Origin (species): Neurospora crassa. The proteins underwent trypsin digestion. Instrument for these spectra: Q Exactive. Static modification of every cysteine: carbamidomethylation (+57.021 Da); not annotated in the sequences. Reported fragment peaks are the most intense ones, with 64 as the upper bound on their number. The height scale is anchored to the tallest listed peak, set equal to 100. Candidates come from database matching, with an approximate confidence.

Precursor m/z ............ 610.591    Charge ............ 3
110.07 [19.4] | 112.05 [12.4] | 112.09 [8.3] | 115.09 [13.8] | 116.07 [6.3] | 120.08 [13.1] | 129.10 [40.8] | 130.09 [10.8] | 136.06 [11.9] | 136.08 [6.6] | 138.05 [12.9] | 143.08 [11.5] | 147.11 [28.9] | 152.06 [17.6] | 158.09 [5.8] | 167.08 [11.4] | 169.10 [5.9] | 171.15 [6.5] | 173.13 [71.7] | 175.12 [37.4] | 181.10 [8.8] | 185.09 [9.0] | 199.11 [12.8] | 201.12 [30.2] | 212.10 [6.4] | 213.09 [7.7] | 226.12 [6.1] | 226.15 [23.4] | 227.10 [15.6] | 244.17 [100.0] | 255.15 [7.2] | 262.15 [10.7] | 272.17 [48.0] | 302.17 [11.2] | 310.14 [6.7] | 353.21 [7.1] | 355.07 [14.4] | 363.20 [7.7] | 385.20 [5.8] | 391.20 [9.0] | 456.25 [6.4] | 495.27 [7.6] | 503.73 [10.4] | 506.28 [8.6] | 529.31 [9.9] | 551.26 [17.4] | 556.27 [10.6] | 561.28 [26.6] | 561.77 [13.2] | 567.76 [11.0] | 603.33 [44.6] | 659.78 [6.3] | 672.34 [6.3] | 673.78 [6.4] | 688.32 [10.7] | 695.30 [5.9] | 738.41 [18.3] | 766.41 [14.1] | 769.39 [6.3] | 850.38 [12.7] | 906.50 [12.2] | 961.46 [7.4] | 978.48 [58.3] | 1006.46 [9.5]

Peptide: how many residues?
Residue count: 19.

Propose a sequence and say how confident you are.
1. SIAAAS(ph)DGAGGGFHGTMSR (99%)

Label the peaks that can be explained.
110.07 (Imm-H) | 112.09 (Imm-R-NH3) | 120.08 (Imm-F) | 158.09 (y1-NH3) | 173.13 (a2) | 175.12 (y1) | 201.12 (b2) | 244.17 (a3) | 262.15 (y2) | 503.73 (y10++) | 551.26 (y5) | 567.76 (y12++) | 659.78 (y14-H3PO4++) | 688.32 (y6) | 695.30 (y15-H3PO4++) | 1006.46 (y10)

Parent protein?
General amino-acid permease GAP1 (NCU05830, Q7S5L3), residues 67 to 85.